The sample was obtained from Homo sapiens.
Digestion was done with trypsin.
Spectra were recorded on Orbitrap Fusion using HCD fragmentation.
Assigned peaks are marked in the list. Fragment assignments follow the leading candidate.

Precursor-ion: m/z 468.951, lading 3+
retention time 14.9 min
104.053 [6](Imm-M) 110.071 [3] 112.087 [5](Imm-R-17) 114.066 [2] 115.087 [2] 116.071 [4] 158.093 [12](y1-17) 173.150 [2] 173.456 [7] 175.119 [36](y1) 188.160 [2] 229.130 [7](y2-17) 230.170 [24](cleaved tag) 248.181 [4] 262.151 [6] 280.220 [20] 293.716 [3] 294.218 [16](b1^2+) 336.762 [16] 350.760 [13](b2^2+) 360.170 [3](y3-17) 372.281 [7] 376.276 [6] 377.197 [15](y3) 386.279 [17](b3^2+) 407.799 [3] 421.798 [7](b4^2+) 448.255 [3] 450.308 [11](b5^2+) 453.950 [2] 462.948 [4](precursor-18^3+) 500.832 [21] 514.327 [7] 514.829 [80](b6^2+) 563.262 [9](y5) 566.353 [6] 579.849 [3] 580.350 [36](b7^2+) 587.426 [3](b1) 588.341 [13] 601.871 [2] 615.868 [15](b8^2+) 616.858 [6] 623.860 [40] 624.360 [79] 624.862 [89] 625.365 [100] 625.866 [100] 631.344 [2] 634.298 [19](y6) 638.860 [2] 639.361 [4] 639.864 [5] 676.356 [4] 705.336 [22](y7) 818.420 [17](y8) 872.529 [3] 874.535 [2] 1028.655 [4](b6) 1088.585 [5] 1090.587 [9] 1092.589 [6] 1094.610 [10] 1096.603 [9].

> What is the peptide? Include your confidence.
[TMT6plex]-K[TMT6plex]IAAGEMAR
Match confidence: 90%

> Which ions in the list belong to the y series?
y1, y3, y5, y6, y7 and y8.

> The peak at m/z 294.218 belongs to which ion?
Peak at m/z 294.218, assigned b1^2+: the first residue (K), charge 2+.